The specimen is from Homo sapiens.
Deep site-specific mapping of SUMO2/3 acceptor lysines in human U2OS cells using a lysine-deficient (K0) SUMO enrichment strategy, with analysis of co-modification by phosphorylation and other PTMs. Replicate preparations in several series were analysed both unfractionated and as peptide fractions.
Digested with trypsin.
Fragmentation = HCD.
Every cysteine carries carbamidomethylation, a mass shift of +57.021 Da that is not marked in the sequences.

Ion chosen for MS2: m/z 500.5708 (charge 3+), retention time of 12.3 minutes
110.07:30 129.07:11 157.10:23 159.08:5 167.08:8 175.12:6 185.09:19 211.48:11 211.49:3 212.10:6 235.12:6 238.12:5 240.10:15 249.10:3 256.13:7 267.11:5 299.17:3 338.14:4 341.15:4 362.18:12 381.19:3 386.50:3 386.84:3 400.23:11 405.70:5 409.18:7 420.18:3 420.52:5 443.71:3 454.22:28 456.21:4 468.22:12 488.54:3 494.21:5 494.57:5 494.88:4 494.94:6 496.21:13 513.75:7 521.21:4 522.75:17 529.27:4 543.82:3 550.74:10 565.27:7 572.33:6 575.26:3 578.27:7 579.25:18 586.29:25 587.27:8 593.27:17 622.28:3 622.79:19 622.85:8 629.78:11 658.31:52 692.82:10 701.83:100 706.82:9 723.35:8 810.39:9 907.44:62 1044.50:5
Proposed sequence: PSAAEHPSHGEGPAR
Probability correct: 0.99
Molecular formula: C62H94N22O22
Theoretical neutral mass: 1498.6913 Da
Matched intensity: 81%
Backbone bonds with an ion: 13 of 14
Species: Homo sapiens
Peak assignments:
| m/z | ion |
|---|---|
| 701.83 | y14²⁺ |
| 907.44 | y9 |
| 658.31 | y13²⁺ |
| 110.07 | immonium H |
| 454.22 | y9²⁺ |
| 586.29 | y6 |
| 157.10 | a2 |
| 622.79 | y12²⁺ |
| 185.09 | b2 |
| 579.25 | b12²⁺ |
| 522.75 | y10²⁺ |
| 593.27 | b6 |
| 468.22 | y14³⁺ |
| 362.18 | y7²⁺ |
| 400.23 | y4 |
| 550.74 | b11²⁺ |
| 692.82 | y14-H2O²⁺ |
| 810.39 | y8 |
| 167.08 | b2-H2O |
| 723.35 | y7 |
| 587.27 | y11²⁺ |
| 409.18 | int(AAEH) |
| 513.75 | y10-H2O²⁺ |
| 565.27 | a6 |
| 256.13 | b3 |
| 578.27 | y11-H2O²⁺ |
| 175.12 | y1 |
| 235.12 | int(HP) |
| 238.12 | b3-H2O |
| 267.11 | int(EH) |
| 1044.50 | y10 |
| 494.57 | p-H2O³⁺ |
| 159.08 | int(SA) |
| 405.70 | y8²⁺ |
| 338.14 | int(AEH) |
| 529.27 | y5 |
| 456.21 | b5 |
| 341.15 | int(GEGP) |
| 575.26 | b6-H2O |
| 249.10 | int(EH-H2O) |